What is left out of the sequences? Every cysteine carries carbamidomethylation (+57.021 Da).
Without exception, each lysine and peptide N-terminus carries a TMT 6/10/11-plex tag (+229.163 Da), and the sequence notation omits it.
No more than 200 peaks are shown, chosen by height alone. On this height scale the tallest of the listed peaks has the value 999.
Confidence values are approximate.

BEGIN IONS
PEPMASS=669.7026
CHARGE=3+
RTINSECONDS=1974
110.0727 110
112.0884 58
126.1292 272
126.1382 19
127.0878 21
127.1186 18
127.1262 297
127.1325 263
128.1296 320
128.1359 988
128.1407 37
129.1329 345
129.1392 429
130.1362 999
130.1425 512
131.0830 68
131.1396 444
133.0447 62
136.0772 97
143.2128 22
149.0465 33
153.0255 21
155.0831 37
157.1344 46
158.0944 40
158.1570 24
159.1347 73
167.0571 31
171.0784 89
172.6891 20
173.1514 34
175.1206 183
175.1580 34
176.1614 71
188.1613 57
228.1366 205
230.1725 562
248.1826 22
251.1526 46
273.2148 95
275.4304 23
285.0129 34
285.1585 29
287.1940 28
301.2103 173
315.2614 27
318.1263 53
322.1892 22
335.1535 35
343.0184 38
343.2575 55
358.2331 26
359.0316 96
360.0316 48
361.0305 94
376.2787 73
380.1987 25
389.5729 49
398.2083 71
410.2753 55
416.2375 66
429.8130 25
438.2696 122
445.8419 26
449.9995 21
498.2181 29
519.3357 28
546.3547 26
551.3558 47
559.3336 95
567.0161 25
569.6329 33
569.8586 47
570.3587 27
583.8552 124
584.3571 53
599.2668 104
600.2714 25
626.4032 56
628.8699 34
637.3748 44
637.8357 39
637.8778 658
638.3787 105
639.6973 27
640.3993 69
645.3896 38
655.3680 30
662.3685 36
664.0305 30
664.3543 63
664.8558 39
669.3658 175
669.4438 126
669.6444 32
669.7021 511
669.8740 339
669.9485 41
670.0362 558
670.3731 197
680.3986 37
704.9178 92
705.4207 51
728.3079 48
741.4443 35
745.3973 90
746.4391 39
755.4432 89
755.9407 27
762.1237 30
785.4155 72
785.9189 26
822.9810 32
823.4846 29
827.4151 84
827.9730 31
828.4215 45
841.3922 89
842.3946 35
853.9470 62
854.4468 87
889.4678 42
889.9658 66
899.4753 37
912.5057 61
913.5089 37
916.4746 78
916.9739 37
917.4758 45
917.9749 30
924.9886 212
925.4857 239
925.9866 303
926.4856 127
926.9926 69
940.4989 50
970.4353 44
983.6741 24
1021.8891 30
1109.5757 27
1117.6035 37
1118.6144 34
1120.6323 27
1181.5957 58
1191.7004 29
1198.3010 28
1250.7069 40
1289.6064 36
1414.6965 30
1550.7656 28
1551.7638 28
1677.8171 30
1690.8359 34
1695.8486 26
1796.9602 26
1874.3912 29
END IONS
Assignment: AHLEKEIETYCR (secure)
PTMs: only the fixed ones; Error: +9.9 ppm; Bonds covered: 11 of 11
Peaks accounted for:
  110.0727 immonium H
  112.0884 immonium R-NH3
  126.1292 reporter
  127.1186 reporter
  127.1262 reporter
  127.1325 reporter
  128.1296 reporter
  128.1359 reporter
  128.1407 reporter
  129.1329 reporter
  129.1392 reporter
  130.1362 reporter
  130.1425 reporter
  131.1396 reporter
  133.0447 immonium C(cam)
  136.0772 immonium Y
  158.0944 y1-NH3
  175.1206 y1
  230.1725 intact tag
  273.2148 a1
  301.2103 b1
  318.1263 y2-NH3
  335.1535 y2
  380.1987 internal HLE
  410.2753 a2
  438.2696 b2
  498.2181 y3
  519.3357 b5++
  551.3558 b3
  569.6329 y11+++
  583.8552 b6++
  584.3571 b6++ 13C
  599.2668 y4
  600.2714 y4 13C
  640.3993 b7++
  664.0305 parent-NH3+++
  664.3543 y8++
  664.8558 y8++ 13C
  669.7021 parent+++
  670.0362 parent+++ 13C
  670.3731 parent+++ 13C2
  680.3986 b4
  704.9178 b8++
  705.4207 b8++ 13C
  728.3079 y5
  746.4391 b9-H2O++
  755.4432 b9++
  755.9407 b9++ 13C
  785.4155 y10++
  785.9189 y10++ 13C
  827.9730 b10-H2O++
  841.3922 y6
  842.3946 y6 13C
  853.9470 y11++
  854.4468 y11++ 13C
  970.4353 y7

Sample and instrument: The sample: organism: Mus musculus; material: skin; treatment: vehicle (propylene glycol, ethanol, water); time: 1 week; fraction: 4. The proteins had been digested by trypsin. Setup: Q Exactive, HCD.